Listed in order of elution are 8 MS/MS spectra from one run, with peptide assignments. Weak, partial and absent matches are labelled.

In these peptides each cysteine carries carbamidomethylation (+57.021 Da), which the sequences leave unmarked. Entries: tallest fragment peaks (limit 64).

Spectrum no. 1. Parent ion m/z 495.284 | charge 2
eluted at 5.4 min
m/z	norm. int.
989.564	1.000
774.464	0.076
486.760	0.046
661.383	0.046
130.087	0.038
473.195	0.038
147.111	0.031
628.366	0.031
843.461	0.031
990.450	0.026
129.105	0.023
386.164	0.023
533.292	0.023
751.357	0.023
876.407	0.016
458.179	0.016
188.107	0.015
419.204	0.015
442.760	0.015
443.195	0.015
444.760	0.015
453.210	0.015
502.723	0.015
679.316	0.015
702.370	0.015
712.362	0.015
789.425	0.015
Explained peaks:
| m/z | ion |
|---|---|
| 989.56 | parent |
| 774.46 | y7 |
| 661.38 | y6 |
| 130.09 | y1-NH3 |
| 147.11 | y1 |
| 843.46 | b8 |
| 533.29 | y5 |
| 444.76 | y8++ |
| 712.36 | b7-H2O |
Putative peptide: TNIKDSAIK
Probability: 0.95

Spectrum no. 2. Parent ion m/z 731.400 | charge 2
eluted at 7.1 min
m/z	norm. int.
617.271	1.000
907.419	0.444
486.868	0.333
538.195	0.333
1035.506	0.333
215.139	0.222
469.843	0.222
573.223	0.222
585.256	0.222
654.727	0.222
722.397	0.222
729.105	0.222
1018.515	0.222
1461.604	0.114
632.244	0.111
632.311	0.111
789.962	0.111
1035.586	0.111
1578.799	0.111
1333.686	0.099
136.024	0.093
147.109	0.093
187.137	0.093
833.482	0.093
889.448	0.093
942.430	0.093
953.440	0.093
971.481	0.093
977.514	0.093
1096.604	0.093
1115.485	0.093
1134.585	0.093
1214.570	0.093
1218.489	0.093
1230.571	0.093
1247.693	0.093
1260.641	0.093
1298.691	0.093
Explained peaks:
| m/z | ion |
|---|---|
| 907.42 | y8 |
| 1035.51 | y9 |
| 215.14 | b2 |
| 722.40 | parent-H2O++ |
| 1134.59 | y10 |
Putative peptide: TLLVKDTNNNTTK
Probability: 0.90

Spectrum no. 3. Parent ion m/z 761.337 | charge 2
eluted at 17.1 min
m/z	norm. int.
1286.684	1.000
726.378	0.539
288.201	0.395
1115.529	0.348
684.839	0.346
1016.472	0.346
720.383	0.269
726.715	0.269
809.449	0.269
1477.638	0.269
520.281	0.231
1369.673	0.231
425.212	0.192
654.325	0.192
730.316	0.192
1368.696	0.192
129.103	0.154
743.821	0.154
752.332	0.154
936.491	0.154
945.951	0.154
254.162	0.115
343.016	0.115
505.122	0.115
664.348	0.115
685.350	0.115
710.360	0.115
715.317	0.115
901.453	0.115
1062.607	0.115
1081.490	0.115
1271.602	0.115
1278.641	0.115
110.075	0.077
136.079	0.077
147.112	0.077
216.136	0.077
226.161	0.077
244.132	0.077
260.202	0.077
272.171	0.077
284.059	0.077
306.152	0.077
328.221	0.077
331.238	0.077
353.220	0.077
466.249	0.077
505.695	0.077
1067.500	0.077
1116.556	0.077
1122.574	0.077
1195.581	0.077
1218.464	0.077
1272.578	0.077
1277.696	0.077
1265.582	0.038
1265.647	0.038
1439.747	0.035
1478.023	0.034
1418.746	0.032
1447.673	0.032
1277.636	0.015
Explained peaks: none
Putative peptide: no reliable match

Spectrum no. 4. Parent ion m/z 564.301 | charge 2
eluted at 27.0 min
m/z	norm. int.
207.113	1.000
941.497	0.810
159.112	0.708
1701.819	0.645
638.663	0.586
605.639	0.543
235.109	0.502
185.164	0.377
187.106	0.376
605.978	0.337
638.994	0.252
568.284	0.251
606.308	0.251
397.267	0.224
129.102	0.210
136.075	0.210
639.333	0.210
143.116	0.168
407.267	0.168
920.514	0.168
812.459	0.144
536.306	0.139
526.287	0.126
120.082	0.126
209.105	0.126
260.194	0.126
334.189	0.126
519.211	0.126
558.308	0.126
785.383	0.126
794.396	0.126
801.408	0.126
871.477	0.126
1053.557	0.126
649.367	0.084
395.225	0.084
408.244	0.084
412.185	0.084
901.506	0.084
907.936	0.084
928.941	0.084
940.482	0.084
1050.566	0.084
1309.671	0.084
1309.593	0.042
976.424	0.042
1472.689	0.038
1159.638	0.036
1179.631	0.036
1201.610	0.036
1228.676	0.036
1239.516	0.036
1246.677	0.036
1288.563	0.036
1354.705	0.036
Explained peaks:
| m/z | ion |
|---|---|
| 941.50 | y7 |
| 159.11 | a2 |
| 187.11 | b2 |
| 129.10 | y1-H2O |
| 136.08 | imm. Y |
| 407.27 | y3 |
| 812.46 | y6 |
| 536.31 | y4 |
| 120.08 | imm. F |
| 260.19 | y2 |
Putative peptide: SVEYIEFLK
Probability: 0.75
Runners-up: none of these, 0.25

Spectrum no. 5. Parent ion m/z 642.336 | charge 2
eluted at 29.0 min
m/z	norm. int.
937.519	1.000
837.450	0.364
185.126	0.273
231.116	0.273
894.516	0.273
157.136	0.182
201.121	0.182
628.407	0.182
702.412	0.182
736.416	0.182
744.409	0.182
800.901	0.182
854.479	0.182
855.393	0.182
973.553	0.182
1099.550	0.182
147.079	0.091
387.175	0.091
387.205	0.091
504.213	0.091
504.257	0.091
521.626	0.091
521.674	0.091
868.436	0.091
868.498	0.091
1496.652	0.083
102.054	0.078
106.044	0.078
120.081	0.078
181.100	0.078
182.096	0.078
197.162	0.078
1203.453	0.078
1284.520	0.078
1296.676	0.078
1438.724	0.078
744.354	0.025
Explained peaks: none
Putative peptide: no peptide assigned

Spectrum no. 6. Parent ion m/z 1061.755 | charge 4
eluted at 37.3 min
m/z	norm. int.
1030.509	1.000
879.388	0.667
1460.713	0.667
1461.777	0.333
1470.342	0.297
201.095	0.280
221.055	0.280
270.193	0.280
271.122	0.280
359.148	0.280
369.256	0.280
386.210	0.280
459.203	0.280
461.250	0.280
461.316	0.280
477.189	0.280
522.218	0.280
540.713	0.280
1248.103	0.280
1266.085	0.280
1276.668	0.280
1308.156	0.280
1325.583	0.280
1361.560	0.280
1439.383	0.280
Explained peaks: none
Putative peptide: none found

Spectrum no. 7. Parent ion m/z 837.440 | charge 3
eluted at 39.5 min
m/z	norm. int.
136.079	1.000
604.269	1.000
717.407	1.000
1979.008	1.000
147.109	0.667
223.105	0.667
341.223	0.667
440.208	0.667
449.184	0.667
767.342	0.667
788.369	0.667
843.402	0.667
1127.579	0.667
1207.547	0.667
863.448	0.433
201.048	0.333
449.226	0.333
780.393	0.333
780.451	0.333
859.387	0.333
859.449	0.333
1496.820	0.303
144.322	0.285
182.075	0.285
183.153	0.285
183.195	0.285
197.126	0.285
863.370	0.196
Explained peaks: none
Putative peptide: no confident match

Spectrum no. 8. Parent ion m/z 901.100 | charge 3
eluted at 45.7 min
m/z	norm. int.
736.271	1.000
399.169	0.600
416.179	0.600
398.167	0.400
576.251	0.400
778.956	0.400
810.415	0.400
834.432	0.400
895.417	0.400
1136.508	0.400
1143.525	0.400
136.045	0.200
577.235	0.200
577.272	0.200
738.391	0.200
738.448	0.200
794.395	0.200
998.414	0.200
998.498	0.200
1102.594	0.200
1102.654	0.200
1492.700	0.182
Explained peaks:
| m/z | ion |
|---|---|
| 736.27 | y6 |
| 416.18 | b4 |
| 398.17 | b4-H2O |
| 576.25 | y5 |
| 895.42 | parent-NH3+++ |
| 1136.51 | y10 |
Putative peptide: NDSVIVDLFTGLYQSTLVCPDCGK
Probability: 0.60
Runners-up: none of these, 0.40

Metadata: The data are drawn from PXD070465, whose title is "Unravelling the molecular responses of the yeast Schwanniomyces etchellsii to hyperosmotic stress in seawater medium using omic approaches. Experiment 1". The sample: organism: Schwanniomyces etchellsii; strain: CECT 11406; material: yeast cells. The proteins were cleaved with trypsin. Data were collected on TripleTOF 6600+.